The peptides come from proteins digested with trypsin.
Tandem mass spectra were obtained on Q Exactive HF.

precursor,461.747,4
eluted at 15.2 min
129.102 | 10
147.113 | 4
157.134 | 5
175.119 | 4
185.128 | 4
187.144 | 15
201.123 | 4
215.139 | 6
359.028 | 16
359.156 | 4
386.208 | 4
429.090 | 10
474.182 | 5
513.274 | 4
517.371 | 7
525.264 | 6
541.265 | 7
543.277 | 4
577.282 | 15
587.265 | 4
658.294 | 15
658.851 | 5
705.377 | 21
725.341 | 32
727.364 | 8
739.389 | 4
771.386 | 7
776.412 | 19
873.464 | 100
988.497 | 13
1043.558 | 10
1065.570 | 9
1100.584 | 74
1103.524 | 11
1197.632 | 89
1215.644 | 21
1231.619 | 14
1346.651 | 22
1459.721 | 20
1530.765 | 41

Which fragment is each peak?
- y1, 147.113
- y5, 577.282
- y6, 705.377
- y7, 776.412
- y8, 873.464
- y9, 988.497
- y10, 1103.524
- y11, 1231.619
- y12, 1346.651
- y13, 1459.721
- y14, 1530.765
- b2, 201.123
- y1-H2O, 129.102
- int. LA-CO, 157.134
- int. LA, 185.128
- int. TL-CO, 187.144
- int. TL, 215.139
- int. DKD, 359.156
- int. DKDD, 474.182
- int. PAKED, 541.265

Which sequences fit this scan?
{"VTLALDKDDPAKEDSVK": "confident, 99%"}

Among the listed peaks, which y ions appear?
y1, y5, y6, y7, y8, y9, y10, y11, y12, y13 and y14.

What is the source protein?
Uncharacterized protein (CHLRE_05g243800v5, A8I5A0), residues 91 to 107.

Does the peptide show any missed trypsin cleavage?
The number of missed sites is 2: after K7 and K12.

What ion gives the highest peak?
m/z 873.464 is labelled y8, which refers to the last 8 residues (PAKEDSVK), charge 1+.